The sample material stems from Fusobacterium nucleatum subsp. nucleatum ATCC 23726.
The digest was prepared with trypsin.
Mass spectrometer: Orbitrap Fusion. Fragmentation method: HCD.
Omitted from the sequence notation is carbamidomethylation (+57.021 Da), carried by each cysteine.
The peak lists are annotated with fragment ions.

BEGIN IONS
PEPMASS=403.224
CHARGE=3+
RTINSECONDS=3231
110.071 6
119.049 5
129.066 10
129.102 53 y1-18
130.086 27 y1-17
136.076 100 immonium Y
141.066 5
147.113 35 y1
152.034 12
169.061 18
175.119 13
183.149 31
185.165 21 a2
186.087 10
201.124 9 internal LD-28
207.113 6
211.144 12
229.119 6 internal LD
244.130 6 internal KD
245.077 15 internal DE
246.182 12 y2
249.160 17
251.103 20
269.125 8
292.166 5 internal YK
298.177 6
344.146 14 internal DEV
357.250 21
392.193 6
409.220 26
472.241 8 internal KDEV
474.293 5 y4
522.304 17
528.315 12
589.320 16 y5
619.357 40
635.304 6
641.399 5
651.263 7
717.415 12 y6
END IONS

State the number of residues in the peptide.
Its length is 10 residues.

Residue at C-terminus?
Lysine (K)

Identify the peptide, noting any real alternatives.
VLDYKDEVVK
Match confidence: 0.99